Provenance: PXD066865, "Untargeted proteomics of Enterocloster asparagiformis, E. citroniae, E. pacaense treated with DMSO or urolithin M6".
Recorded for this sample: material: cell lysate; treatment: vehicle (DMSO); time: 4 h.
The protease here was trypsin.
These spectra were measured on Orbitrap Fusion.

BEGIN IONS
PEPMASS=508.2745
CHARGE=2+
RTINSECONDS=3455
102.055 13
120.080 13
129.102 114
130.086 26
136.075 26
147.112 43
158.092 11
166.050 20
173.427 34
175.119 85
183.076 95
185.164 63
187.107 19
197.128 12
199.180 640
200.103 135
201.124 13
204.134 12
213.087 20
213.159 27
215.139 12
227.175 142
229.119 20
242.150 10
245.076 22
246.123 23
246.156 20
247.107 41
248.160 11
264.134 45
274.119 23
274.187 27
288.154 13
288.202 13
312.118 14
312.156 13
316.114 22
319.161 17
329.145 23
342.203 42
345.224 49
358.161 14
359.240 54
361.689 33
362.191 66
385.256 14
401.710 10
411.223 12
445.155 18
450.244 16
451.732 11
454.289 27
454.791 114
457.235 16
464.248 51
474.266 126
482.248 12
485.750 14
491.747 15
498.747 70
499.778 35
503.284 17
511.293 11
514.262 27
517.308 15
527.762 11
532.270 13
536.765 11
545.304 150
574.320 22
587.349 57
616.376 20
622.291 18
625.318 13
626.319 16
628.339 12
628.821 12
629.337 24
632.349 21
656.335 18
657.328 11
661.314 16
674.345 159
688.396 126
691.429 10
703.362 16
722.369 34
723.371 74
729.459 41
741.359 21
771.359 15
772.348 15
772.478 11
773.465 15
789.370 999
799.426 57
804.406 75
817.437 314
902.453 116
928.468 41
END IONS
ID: IIDEAEVAR [very strong]
Mods: none
Calculated mass: 1014.5346 Da
Mass error: -0.1 ppm
Intensity explained: 51%
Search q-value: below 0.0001
Marked peaks: [(102.055, "Imm-E"), (158.092, "y1-NH3"), (175.119, "y1"), (199.180, "a2"), (201.124, "int. ID-CO"), (227.175, "b2"), (229.119, "int. ID"), (245.076, "int. DE"), (246.156, "y2"), (316.114, "int. DEA"), (342.203, "b3"), (345.224, "y3"), (358.161, "int. IDE"), (445.155, "int. DEAE"), (451.732, "y8++"), (457.235, "y4-NH3"), (474.266, "y4"), (545.304, "y5"), (656.335, "y6-H2O"), (674.345, "y6"), (771.359, "y7-H2O"), (772.348, "y7-NH3"), (789.370, "y7"), (902.453, "y8")]
Likely also present: AQETIDAIR (2+, m/z 508.77): b2 200.103, y2 288.202, b3 329.145, y3 359.240, y5 587.349, y6 688.396, y7 817.437